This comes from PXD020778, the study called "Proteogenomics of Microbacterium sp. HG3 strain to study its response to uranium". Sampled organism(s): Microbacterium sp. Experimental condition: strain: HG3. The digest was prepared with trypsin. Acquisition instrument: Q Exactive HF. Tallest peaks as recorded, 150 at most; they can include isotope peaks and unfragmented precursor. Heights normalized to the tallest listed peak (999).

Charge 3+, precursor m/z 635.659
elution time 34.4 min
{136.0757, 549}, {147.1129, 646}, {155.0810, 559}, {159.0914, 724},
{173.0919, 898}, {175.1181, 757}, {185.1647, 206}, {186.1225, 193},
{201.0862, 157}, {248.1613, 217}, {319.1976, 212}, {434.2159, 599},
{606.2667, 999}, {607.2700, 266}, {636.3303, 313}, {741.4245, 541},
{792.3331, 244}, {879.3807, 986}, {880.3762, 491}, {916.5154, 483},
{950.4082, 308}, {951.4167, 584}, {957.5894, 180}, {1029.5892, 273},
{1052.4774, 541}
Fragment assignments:
175.1181,y1+
434.2159,y3+
606.2667,y5+
792.3331,y6+
879.3807,y7+
950.4082,y8+
741.4245,b7+
155.0810,int(TA-H2O)
173.0919,int(TA)
159.0914,W immonium
607.2700,y5+ 13C
880.3762,y7+ 13C
Likeliest peptide: KKELAGNITASWGDQMR, 90%
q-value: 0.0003; Protein: Peptide chain release factor 2 (prfB, A0ACD4BA32)